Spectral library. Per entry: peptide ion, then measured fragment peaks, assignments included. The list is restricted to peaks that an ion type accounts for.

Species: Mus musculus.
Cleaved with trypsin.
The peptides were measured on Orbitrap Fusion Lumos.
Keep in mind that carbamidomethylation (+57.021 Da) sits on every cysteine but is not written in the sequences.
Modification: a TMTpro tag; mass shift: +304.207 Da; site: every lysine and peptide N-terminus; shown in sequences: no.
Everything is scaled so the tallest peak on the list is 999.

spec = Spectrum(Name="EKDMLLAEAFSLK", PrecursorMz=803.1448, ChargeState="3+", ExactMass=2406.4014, peaks=[(613.3615, 999, "b5++"), (451.3210, 791, "y1"), (669.9048, 740, "b6++"), (491.2992, 722, "b3++"), (556.8198, 655, "b4++"), (769.9416, 620, "b8++"), (651.4383, 551, "y3"), (705.4258, 462, "b7++"), (564.4056, 453, "y2"), (798.5064, 350, "y4"), (869.5387, 307, "y5"), (805.4683, 293, "b9++"), (305.2172, 200, "intact tag"), (1182.6970, 183, "y8"), (120.0817, 143, "Imm-F"), (1225.7169, 135, "b5"), (998.5860, 120, "y6"), (434.2591, 106, "b1"), (981.5919, 103, "b3"), (201.0887, 87, "internal-AE")])
Posterior probability: 99%

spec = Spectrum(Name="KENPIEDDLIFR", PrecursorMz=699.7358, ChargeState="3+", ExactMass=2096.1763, peaks=[(548.3602, 999, "y4"), (663.3854, 790, "y5"), (175.1200, 608, "y1"), (490.8062, 433, "b3++"), (775.9247, 385, "b8++ iso1"), (1118.5916, 377, "y9 iso1"), (1117.5953, 356, "y9"), (120.0812, 335, "Imm-F"), (305.1657, 272, "y2-NH3"), (775.4243, 248, "b8++"), (305.2159, 247, "intact tag"), (778.4111, 210, "y6"), (907.4528, 194, "y7"), (1232.6396, 190, "y10 iso1"), (1231.6437, 147, "y10"), (158.0936, 140, "y1-NH3"), (595.8804, 116, "b5++")])
Posterior probability: 99%